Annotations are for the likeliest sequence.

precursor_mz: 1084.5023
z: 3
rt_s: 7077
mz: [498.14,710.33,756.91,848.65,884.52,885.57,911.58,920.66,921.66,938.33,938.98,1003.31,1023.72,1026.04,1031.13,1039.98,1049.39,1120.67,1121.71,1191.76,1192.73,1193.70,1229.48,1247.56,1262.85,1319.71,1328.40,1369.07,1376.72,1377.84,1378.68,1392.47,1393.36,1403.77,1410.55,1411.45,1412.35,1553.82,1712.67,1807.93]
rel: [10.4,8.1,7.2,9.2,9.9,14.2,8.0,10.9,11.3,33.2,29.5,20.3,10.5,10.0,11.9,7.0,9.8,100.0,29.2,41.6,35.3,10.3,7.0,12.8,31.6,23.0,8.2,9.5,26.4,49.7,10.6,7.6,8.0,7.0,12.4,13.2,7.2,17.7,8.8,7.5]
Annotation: 498.14 [y_4+] | 710.33 [y_6+] | 921.66 [y_17++] | 938.33 [b_14++] | 1003.31 [y_18++] | 1023.72 [y_9+] | 1031.13 [b_16++] | 1120.67 [y_10+] | 1121.71 [y_10+ isotope] | 1191.76 [y_11+] | 1192.73 [y_11+ isotope] | 1229.48 [b_9-H2O+] | 1247.56 [b_9+] | 1262.85 [b_21-H2O++] | 1319.71 [y_12+] | 1328.40 [b_22++] | 1376.72 [y_13+] | 1377.84 [b_23++] | 1392.47 [b_10-H2O+] | 1393.36 [b_10-NH3+] | 1410.55 [b_10+] | 1411.45 [b_10+ isotope] | 1712.67 [b_13+]
Assignment: EYANQFM[+15.9949]W[+31.9898]EYSTNYGQAPLSLLVSYTK, 35%; else other, 65%
Observed mass: 3250.485 Da

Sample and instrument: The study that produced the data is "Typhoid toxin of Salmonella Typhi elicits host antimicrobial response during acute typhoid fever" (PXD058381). The analysed material came from Homo sapiens. Sample details: material: blood plasma, immunodepleted of 14 abundant proteins. Enzyme used for proteolysis: trypsin. Spectra were acquired by CID fragmentation; the instrument was LTQ Orbitrap Elite. Fragment tolerance: 0.5 m/z.